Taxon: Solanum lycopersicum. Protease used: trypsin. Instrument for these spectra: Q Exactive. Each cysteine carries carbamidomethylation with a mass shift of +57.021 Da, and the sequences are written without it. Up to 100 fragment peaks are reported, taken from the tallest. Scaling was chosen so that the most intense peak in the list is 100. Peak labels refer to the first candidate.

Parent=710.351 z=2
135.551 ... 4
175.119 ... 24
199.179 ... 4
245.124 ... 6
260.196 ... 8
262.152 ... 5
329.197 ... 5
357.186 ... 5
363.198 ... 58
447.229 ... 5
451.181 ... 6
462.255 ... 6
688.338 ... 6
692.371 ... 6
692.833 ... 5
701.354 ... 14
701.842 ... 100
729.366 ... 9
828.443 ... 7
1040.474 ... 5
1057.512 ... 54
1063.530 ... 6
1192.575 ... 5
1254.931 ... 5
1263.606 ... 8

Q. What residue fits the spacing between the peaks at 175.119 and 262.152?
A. Peak-to-peak difference 87.033; matches serine (S), residue mass 87.032.

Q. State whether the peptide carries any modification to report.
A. No modifications to list.

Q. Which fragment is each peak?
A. {"175.12": "y1 +R", "262.15": "y2 +S", "363.20": "y3 +T", "1063.53": "y9", "1192.58": "y10 +E", "1263.61": "y11 +A", "357.19": "b3 +RAE", "729.37": "b6 +QML", "828.44": "b7 +V", "1057.51": "b9 +ND", "245.12": "y2-17", "1040.47": "b9-17", "329.20": "a3", "701.35": "p-18(2+)", "701.84": "p-17(2+)"}

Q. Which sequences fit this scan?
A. RAEQMLVNDTSR (confidence 99%)

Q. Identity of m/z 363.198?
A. m/z 363.198 is labelled y3, which refers to the last 3 residues (TSR), charge 1+.

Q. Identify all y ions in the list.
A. y1, y2, y3, y9, y10 and y11.